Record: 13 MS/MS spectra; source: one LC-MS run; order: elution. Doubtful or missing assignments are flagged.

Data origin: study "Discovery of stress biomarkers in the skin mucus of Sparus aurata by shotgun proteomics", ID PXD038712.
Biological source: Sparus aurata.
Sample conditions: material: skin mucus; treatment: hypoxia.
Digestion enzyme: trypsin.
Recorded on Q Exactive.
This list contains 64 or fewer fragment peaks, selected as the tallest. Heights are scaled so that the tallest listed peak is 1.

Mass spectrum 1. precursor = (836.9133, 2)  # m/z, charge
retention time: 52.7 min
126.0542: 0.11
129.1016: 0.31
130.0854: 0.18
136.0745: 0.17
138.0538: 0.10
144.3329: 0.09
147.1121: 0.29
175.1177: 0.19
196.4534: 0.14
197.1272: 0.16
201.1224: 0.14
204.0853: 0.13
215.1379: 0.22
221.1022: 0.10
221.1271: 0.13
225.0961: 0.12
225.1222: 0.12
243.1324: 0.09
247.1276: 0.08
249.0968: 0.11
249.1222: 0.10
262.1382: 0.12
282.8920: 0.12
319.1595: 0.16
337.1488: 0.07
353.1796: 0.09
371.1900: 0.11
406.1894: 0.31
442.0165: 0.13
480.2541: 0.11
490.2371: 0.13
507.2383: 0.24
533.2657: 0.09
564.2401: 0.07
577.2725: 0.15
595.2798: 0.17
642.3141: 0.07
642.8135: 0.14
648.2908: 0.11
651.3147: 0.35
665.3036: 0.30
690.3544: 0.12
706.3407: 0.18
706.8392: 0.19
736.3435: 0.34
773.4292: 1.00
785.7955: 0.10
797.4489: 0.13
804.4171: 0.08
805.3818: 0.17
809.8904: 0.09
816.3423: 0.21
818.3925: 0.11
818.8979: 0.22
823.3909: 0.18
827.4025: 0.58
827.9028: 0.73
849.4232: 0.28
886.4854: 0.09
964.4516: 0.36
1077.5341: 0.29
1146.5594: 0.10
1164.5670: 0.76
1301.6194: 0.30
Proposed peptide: ELQHSLDLASATSGDK as its M+1 isotope
Confidence: 0.99
Lower-ranked matches: none in contention
Modifications: none | Matched intensity: 66%
Peak identities: 129.1016 (y1-H2O), 130.0854 (y1-NH3), 147.1121 (y1), 201.1224 (internal SL), 215.1379 (a2), 225.0961 (internal HS), 225.1222 (b2-H2O), 243.1324 (b2), 262.1382 (y2), 319.1595 (y3), 353.1796 (b3-H2O), 371.1900 (b3), 406.1894 (y4), 490.2371 (b4-H2O), 507.2383 (y5), 577.2725 (b5-H2O), 595.2798 (b5), 642.3141 (y13-H2O^2), 642.8135 (y13-H2O^2+i), 651.3147 (y13^2), 665.3036 (y7), 690.3544 (b6-H2O), 706.3407 (y14-H2O^2), 706.8392 (y14-H2O^2+i), 736.3435 (y8), 805.3818 (b7-H2O), 823.3909 (b7), 827.4025 (p-H2O^2), 827.9028 (p-H2O^2+i), 849.4232 (y9), 964.4516 (y10), 1077.5341 (y11), 1146.5594 (y12-H2O), 1164.5670 (y12), 1301.6194 (y13)

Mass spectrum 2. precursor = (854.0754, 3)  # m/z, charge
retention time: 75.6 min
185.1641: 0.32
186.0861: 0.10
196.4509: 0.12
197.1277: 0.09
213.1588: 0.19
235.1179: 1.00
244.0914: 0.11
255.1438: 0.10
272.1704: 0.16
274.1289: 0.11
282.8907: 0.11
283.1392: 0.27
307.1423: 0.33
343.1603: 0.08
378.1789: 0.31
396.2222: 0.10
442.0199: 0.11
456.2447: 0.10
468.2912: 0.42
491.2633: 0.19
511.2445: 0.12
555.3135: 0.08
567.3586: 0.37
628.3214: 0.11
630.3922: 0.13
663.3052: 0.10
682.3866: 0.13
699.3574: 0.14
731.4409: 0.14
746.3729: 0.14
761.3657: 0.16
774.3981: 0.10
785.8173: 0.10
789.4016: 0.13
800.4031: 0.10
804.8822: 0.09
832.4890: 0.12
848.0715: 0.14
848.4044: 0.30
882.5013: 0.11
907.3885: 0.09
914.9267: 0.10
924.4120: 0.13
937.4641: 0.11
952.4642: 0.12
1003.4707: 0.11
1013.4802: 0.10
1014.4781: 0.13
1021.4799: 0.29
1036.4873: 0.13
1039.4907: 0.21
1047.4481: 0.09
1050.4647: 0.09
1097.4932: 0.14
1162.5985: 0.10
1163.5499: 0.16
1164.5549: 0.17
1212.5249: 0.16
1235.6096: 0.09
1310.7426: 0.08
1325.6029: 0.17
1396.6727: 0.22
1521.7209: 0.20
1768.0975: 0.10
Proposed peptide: EQ[+0.9840]RGEYGSRVGGGGGGGDSLDVPVPR as its M+1 isotope
Confidence: 0.40
Lower-ranked matches: EQRGEYGSRVGGGGGGGDSLDVPVPR as its M+2 isotope - 0.20; anything else - 0.40
Peak identities for the leading candidate: 255.1438 (y2-NH3), 272.1704 (y2), 468.2912 (y4), 567.3586 (y5), 682.3866 (y6), 848.0715 (p-NH3^3), 848.4044 (p-NH3^3+i), 882.5013 (y8), 1047.4481 (b9-NH3), 1163.5499 (b10), 1164.5549 (b10+i), 1396.6727 (y16)

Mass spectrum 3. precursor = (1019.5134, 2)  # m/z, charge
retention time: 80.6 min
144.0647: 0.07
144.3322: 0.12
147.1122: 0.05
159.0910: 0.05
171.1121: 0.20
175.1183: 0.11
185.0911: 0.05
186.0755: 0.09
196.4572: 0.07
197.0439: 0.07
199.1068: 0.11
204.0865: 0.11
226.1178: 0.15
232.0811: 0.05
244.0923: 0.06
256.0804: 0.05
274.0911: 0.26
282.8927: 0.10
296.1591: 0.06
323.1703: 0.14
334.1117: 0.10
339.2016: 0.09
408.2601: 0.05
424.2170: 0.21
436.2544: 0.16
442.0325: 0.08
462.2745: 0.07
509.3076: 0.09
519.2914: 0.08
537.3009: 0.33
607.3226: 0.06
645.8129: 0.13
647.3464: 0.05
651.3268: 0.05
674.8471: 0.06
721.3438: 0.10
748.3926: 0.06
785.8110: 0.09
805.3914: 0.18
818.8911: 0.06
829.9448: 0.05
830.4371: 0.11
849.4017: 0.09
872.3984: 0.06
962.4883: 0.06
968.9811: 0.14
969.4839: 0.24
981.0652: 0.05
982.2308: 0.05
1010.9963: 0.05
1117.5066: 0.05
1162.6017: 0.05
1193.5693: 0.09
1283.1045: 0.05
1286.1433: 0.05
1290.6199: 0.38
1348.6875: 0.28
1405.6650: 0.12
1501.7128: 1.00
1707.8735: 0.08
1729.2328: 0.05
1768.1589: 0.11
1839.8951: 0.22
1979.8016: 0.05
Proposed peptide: TPPQLPNPPQYPQYQNR
Confidence: 0.99
Lower-ranked matches: none in contention
Modifications: none | Precursor error: +2.7 ppm | Matched intensity: 57%
Peak identities: 171.1121 (a2), 175.1183 (y1), 199.1068 (b2), 226.1178 (internal PQ), 296.1591 (b3), 323.1703 (internal PPQ), 339.2016 (internal PQL), 424.2170 (b4), 436.2544 (internal PPQL), 509.3076 (a5), 519.2914 (b5-H2O), 537.3009 (b5), 645.8129 (y10^2), 647.3464 (internal PPQLPN), 748.3926 (b7), 805.3914 (y6), 968.9811 (y16^2), 969.4839 (y16^2+i), 1010.9963 (p-NH3^2), 1193.5693 (y9), 1290.6199 (y10), 1501.7128 (y12), 1839.8951 (y15)

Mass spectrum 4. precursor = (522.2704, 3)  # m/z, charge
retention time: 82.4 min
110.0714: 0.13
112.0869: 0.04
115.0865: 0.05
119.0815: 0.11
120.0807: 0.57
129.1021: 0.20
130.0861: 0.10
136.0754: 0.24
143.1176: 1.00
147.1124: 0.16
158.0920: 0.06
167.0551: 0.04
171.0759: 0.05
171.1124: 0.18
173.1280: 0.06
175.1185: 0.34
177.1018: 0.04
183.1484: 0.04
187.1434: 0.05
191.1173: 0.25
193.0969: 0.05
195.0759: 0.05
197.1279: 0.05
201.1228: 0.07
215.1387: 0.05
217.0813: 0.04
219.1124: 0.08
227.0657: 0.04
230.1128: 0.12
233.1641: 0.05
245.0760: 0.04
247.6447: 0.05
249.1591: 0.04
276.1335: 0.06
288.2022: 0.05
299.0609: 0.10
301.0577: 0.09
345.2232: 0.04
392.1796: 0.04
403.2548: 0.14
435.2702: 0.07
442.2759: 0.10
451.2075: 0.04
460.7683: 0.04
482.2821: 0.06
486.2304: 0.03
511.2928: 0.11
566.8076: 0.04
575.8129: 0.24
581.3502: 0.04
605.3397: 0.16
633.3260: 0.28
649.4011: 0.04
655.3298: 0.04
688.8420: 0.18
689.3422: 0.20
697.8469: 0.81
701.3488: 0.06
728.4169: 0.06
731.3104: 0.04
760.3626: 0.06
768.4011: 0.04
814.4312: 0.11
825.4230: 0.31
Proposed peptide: GIEDETDRTLFIR
Confidence: 0.99
Lower-ranked matches: none in contention
Modifications: none | Precursor error: +0.1 ppm | Matched intensity: 58%
Peak identities: 112.0869 (imm. R-NH3), 120.0807 (imm. F), 143.1176 (a2), 158.0920 (y1-NH3), 171.1124 (b2), 175.1185 (y1), 187.1434 (internal TL-CO), 197.1279 (internal TL-H2O), 215.1387 (internal TL), 217.0813 (internal TD), 227.0657 (internal ED-H2O), 245.0760 (internal ED), 288.2022 (y2), 403.2548 (y6^2), 435.2702 (y3), 460.7683 (y7^2), 511.2928 (y8^2), 566.8076 (y9-H2O^2), 575.8129 (y9^2), 633.3260 (y10^2), 649.4011 (y5), 688.8420 (y11-H2O^2), 689.3422 (y11-H2O^2+i), 697.8469 (y11^2)

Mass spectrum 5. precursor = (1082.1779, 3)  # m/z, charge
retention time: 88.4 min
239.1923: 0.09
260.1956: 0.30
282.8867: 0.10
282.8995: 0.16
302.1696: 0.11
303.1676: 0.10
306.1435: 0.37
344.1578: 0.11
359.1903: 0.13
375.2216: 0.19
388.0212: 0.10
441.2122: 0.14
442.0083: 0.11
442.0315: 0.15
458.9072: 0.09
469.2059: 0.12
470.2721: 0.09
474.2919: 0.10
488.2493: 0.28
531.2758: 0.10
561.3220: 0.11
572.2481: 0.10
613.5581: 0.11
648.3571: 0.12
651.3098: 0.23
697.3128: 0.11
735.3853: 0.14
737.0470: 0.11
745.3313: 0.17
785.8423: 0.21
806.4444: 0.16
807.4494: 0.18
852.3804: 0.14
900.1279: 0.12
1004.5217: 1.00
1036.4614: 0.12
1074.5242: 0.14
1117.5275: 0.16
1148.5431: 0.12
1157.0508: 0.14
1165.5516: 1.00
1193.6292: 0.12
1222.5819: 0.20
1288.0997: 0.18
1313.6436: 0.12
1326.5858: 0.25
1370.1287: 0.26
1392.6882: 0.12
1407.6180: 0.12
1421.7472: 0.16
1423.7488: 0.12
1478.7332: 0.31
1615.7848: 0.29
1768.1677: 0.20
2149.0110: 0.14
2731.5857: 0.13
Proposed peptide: TVTGFYMNPSASGDSIHSTSAQPTASSSVDIK as its M+1 isotope
Confidence: 0.90
Lower-ranked matches: none in contention
Modifications: none | Matched intensity: 51%
Peak identities: 260.1956 (y2), 302.1696 (b3), 306.1435 (internal TGF), 359.1903 (b4), 375.2216 (y3), 469.2059 (internal TGFY), 474.2919 (y4), 488.2493 (b5-H2O), 561.3220 (y5), 648.3571 (y6), 651.3098 (b6-H2O), 735.3853 (y7), 1004.5217 (y10), 1157.0508 (y24-NH3^2), 1165.5516 (y24^2), 1222.5819 (y25^2), 1288.0997 (y26^2), 1478.7332 (y15), 1615.7848 (y16)

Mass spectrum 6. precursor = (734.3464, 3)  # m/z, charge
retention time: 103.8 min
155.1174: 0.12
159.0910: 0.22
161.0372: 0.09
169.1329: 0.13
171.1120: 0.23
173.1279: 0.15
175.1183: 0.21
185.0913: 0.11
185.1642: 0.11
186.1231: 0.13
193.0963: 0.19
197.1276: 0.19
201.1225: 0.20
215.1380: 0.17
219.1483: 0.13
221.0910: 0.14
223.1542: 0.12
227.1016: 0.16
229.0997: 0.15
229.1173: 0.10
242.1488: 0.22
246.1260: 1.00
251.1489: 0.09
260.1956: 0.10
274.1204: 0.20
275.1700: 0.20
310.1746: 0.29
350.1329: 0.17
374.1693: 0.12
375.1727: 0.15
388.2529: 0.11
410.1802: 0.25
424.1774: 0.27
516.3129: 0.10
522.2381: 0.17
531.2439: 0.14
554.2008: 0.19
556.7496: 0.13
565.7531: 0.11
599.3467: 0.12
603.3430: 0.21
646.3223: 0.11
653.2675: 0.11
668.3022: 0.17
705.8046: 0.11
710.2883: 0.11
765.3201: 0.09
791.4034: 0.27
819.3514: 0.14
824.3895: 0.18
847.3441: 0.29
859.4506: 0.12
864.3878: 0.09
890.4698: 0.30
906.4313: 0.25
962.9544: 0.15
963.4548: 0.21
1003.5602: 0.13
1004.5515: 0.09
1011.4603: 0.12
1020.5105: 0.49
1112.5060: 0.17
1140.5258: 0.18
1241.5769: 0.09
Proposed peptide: C[+39.9949]SVSHVGHLTSFDGMSGAIGAK
Confidence: 0.70
Lower-ranked matches: anything else - 0.30
Peak identities: 201.1225 (y2-NH3), 242.1488 (internal GAI), 275.1700 (y3), 350.1329 (internal SFD), 388.2529 (y4), 424.1774 (b8^2), 516.3129 (y6), 522.2381 (b10-H2O^2), 531.2439 (b10^2), 554.2008 (b5), 565.7531 (b11-H2O^2), 603.3430 (y7), 653.2675 (b6), 705.8046 (b13^2), 710.2883 (b7), 791.4034 (y9), 819.3514 (a8), 847.3441 (b8), 906.4313 (y10), 1140.5258 (y12), 1241.5769 (y13)

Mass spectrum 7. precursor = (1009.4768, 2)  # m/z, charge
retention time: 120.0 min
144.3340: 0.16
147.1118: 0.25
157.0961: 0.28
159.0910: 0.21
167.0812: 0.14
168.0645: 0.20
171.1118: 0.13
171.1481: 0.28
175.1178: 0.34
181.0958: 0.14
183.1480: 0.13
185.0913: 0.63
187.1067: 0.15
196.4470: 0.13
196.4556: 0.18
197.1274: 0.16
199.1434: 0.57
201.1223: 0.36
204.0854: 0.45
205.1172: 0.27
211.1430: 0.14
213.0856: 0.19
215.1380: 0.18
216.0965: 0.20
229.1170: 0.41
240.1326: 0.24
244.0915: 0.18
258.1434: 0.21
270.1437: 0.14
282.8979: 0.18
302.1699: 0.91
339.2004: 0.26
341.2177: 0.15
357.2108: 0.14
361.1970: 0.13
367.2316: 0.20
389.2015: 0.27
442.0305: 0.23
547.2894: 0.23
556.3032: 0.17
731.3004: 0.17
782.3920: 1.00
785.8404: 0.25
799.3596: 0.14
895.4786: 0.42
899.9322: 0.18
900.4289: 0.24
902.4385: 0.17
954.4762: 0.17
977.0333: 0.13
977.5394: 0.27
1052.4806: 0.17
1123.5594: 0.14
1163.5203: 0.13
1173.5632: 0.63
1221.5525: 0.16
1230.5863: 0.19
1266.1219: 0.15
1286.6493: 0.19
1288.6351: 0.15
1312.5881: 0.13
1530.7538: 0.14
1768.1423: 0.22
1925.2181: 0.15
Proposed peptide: VEMENQIYDIPEHLMR as its M+1 isotope
Confidence: 0.90
Lower-ranked matches: none in contention
Modifications: none | Matched intensity: 24%
Peak identities: 175.1178 (y1), 201.1223 (a2), 229.1170 (b2), 556.3032 (y4), 731.3004 (b6), 782.3920 (y6), 895.4786 (y7), 1173.5632 (y9), 1286.6493 (y10)

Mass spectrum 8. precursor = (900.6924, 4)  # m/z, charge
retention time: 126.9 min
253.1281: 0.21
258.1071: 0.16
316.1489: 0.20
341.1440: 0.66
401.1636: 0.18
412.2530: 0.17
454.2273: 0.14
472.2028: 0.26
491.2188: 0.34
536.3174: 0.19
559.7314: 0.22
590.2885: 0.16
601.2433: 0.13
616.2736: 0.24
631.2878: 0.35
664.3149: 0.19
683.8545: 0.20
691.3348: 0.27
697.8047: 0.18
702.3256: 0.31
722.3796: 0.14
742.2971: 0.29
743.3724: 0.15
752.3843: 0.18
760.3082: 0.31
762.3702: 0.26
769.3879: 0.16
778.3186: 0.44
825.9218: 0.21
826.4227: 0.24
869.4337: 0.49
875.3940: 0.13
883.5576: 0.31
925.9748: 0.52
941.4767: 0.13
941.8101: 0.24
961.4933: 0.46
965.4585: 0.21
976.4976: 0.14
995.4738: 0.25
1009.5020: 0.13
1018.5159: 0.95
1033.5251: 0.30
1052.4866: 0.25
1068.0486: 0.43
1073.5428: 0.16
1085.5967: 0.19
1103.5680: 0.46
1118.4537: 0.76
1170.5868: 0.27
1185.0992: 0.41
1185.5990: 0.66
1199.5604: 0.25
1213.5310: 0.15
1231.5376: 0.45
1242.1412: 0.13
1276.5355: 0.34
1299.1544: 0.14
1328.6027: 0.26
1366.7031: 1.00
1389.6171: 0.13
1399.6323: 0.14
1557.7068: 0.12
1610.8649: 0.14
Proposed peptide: SN[+0.9840]GTNTTTPQDIYAVNAISFHPVHGTLATVGSDGR
Confidence: 0.75
Lower-ranked matches: SNGTN[+0.9840]TTTPQDIYAVNAISFHPVHGTLATVGSDGR - 0.15
Peak identities for the leading candidate: 341.1440 (internal PQD), 454.2273 (internal PQDI), 491.2188 (y5), 590.2885 (y6), 683.8545 (y14^2), 691.3348 (y7), 743.3724 (y15-H2O^2), 752.3843 (y15^2), 760.3082 (b8-H2O), 762.3702 (y8), 778.3186 (b8), 825.9218 (y16^2), 826.4227 (y16^2+i), 869.4337 (y17^2), 925.9748 (y18^2), 941.4767 (y27^3), 941.8101 (y27^3+i), 961.4933 (y19^2), 976.4976 (y10), 1009.5020 (y20-H2O^2), 1018.5159 (y20^2), 1033.5251 (y11), 1068.0486 (y21^2), 1103.5680 (y22^2), 1118.4537 (b11), 1170.5868 (y12), 1185.0992 (y23^2), 1185.5990 (y23^2+i), 1213.5310 (b12-H2O), 1231.5376 (b12), 1299.1544 (y25^2), 1366.7031 (y14)

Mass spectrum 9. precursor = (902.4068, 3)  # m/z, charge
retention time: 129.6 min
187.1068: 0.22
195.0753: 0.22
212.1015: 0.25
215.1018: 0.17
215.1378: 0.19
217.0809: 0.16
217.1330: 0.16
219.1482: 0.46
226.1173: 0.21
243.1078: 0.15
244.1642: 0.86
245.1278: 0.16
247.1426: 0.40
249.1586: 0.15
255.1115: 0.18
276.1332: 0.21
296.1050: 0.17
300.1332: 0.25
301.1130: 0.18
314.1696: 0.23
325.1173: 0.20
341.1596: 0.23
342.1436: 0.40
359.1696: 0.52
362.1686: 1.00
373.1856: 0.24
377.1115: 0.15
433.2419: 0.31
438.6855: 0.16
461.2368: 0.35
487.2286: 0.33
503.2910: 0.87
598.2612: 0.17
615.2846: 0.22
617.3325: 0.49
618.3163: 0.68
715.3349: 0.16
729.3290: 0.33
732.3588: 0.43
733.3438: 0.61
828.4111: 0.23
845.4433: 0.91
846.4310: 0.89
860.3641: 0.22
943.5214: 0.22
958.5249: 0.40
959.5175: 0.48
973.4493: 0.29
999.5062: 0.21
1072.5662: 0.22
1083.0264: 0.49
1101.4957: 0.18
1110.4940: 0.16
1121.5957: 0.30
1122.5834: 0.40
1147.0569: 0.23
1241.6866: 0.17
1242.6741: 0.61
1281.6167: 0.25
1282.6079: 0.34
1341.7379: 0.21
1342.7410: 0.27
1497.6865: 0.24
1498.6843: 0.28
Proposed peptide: NPFQQNMLSM[+15.9949]SEC[+57.0215]YILDN[+0.9840]GGNKK
Confidence: 0.55
Lower-ranked matches: NPFQQNMLSM[+15.9949]SEC[+57.0215]YILDNGGNKK as its M+1 isotope - 0.20; anything else - 0.25
Peak identities for the leading candidate: 195.0753 (b2-NH3), 212.1015 (b2), 341.1596 (b3-H2O), 342.1436 (b3-NH3), 359.1696 (b3), 373.1856 (internal PFQ), 377.1115 (internal SEC[+57.0215]), 487.2286 (b4), 503.2910 (y5), 598.2612 (b5-NH3), 615.2846 (b5), 618.3163 (y6), 715.3349 (y7-H2O), 729.3290 (b6), 733.3438 (y7), 828.4111 (y8-H2O), 846.4310 (y8), 860.3641 (b7), 959.5175 (y9), 973.4493 (b8), 1122.5834 (y10), 1282.6079 (y11), 1498.6843 (y13)

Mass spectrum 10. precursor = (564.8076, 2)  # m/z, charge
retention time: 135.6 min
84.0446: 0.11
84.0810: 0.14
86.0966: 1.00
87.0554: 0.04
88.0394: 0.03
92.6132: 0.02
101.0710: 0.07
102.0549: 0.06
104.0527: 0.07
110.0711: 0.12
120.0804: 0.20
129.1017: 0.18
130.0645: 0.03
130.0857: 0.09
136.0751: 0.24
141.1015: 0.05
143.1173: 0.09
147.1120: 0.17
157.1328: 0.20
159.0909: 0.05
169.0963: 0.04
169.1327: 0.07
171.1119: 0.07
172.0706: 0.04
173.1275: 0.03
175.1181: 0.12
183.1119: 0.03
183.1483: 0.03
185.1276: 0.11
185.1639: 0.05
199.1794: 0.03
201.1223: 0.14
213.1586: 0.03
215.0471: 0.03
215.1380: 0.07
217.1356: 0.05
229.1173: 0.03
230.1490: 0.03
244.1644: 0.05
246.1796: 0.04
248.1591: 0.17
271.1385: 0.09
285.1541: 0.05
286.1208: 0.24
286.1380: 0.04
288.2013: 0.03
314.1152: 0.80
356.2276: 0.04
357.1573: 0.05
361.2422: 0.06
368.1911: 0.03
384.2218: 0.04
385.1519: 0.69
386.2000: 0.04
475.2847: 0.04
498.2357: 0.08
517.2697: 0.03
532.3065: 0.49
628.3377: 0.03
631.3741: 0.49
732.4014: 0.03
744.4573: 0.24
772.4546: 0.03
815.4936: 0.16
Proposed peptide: C[+39.9949]AVALVGNLTK
Confidence: 0.75
Lower-ranked matches: anything else - 0.25
Peak identities: 84.0810 (imm. K-NH3), 86.0966 (imm. L/I), 87.0554 (imm. N), 129.1017 (y1-H2O), 130.0857 (y1-NH3), 143.1173 (internal AV-CO), 147.1120 (y1), 157.1328 (internal AL-CO), 171.1119 (internal AV), 172.0706 (internal GN), 185.1276 (internal AL), 185.1639 (internal LV-CO), 213.1586 (internal LV), 215.0471 (b2), 215.1380 (internal LT), 230.1490 (y2-H2O), 248.1591 (y2), 271.1385 (internal VGN), 285.1541 (internal GNL), 286.1208 (a3), 314.1152 (b3), 357.1573 (a4), 361.2422 (y3), 384.2218 (internal LVGN), 385.1519 (b4), 386.2000 (internal GNLT), 475.2847 (y4), 498.2357 (b5), 532.3065 (y5), 631.3741 (y6), 744.4573 (y7), 815.4936 (y8)

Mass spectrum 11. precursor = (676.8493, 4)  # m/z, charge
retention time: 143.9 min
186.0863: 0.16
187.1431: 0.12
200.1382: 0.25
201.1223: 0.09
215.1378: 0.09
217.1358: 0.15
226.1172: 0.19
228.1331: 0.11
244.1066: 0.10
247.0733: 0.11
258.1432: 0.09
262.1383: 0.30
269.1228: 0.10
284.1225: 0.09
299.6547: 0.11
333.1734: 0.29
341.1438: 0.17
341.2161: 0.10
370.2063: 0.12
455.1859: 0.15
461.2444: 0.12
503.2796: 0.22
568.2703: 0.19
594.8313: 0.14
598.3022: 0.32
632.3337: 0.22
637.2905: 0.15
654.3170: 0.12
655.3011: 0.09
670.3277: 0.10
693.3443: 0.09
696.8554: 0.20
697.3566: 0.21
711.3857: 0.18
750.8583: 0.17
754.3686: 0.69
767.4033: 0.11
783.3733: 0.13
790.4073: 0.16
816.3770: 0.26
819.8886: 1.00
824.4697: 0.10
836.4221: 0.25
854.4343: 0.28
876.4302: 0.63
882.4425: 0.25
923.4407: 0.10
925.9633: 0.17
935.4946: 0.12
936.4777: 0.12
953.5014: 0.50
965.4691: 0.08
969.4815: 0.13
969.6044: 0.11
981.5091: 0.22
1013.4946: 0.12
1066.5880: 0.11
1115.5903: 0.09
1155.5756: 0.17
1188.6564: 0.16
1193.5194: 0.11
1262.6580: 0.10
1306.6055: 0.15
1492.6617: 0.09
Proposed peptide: AKPQDNLSVIMDEIRAQYEGIADK
Confidence: 0.99
Lower-ranked matches: none in contention
Modifications: none | Precursor error: +5.3 ppm | Matched intensity: 59%
Peak identities: 200.1382 (b2), 201.1223 (internal LS), 226.1172 (internal PQ), 228.1331 (internal NL), 247.0733 (internal MD), 262.1383 (y2), 333.1734 (y3), 341.1438 (internal PQD), 455.1859 (internal PQDN), 503.2796 (y5), 568.2703 (internal PQDNL), 637.2905 (b6-NH3), 654.3170 (b6), 655.3011 (internal PQDNLS), 696.8554 (y12^2), 697.3566 (y12^2+i), 754.3686 (y13^2), 767.4033 (b7), 819.8886 (y14^2), 836.4221 (b8-H2O), 854.4343 (b8), 876.4302 (y15^2), 923.4407 (y8), 925.9633 (y16^2), 935.4946 (b9-H2O), 936.4777 (b9-NH3), 953.5014 (b9), 969.4815 (y17^2), 1066.5880 (b10)

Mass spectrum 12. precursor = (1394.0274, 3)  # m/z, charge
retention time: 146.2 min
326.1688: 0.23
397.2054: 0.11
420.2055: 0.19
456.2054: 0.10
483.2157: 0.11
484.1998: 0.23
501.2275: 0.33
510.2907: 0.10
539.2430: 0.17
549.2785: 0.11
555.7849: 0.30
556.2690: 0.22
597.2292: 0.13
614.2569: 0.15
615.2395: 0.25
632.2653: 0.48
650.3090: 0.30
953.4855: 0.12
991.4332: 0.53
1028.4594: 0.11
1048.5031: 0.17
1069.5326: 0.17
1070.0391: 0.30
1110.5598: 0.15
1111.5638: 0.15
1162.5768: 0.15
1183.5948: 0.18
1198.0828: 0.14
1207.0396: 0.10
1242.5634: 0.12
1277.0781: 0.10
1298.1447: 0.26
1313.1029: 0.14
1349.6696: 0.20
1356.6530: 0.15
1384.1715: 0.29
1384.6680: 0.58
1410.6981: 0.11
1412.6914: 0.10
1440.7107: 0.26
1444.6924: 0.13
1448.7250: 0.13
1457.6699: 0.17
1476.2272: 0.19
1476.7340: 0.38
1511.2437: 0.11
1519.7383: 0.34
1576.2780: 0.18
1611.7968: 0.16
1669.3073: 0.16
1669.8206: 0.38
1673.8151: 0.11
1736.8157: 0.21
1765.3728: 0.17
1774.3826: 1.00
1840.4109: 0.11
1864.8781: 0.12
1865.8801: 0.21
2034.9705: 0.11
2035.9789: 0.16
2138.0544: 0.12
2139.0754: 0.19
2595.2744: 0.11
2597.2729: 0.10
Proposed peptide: TDLGNMPLDALSALGDSLAADTPRPELPEVKPEDMVSEGK as its M+1 isotope
Confidence: 0.90
Lower-ranked matches: none in contention
Modifications: none | Matched intensity: 68%
Peak identities: 326.1688 (internal PLD), 397.2054 (internal PLDA), 420.2055 (y4), 483.2157 (b5-H2O), 484.1998 (b5-NH3), 501.2275 (b5), 510.2907 (internal PLDAL), 614.2569 (b6-H2O), 615.2395 (b6-NH3), 632.2653 (b6), 650.3090 (y6), 991.4332 (y9), 1028.4594 (b10), 1069.5326 (y19^2), 1070.0391 (y19^2+i), 1162.5768 (y21^2), 1198.0828 (y22^2), 1298.1447 (y24^2), 1384.1715 (y26^2), 1384.6680 (y26^2+i), 1412.6914 (b14), 1440.7107 (y27^2), 1444.6924 (y13), 1476.2272 (y28^2), 1476.7340 (y28^2+i), 1511.2437 (y29-NH3^2), 1519.7383 (y29^2), 1576.2780 (y30^2), 1611.7968 (y31^2), 1669.3073 (y32^2), 1669.8206 (y32^2+i), 1765.3728 (b34^2), 1774.3826 (y34^2), 2138.0544 (y19), 2139.0754 (y19+i), 2595.2744 (y24)

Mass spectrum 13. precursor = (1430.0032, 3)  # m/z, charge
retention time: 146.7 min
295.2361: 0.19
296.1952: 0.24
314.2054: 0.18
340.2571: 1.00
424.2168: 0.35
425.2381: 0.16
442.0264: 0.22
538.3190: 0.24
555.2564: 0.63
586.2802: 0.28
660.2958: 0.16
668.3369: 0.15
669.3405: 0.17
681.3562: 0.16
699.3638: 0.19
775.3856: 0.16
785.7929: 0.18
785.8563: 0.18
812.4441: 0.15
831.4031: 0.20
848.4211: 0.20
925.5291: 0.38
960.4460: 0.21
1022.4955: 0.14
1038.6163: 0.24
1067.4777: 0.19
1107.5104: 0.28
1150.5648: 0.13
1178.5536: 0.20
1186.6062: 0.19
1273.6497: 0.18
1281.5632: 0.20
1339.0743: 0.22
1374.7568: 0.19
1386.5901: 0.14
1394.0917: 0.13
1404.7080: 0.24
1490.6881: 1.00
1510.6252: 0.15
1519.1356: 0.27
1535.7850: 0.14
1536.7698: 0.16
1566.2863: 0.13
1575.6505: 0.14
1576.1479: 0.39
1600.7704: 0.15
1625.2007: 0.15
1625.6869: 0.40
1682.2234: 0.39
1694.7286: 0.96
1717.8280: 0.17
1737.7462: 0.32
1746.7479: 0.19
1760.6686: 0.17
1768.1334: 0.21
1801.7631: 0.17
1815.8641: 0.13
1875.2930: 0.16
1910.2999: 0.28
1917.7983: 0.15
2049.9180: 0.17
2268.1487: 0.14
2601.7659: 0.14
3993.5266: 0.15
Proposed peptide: LLLLSEQQLVDC[+57.0215]AQDFNNHGC[+57.0215]N[+0.9840]GGLPSQAFEYIMYNK
Confidence: 0.80
Lower-ranked matches: anything else - 0.20
Peak identities: 296.1952 (internal LLS-H2O), 314.2054 (internal LLS), 340.2571 (b3), 424.2168 (y3), 555.2564 (y4), 660.2958 (internal PSQAFE), 668.3369 (y5), 831.4031 (y6), 925.5291 (b8), 960.4460 (y7), 1038.6163 (b9), 1107.5104 (y8), 1178.5536 (y9), 1281.5632 (y22^2), 1339.0743 (y23^2), 1394.0917 (y24-H2O^2), 1490.6881 (y12), 1576.1479 (y27^2), 1625.6869 (y28^2), 1682.2234 (y29^2), 1717.8280 (y15), 1737.7462 (y30-NH3^2), 1801.7631 (y31-NH3^2), 2049.9180 (y18)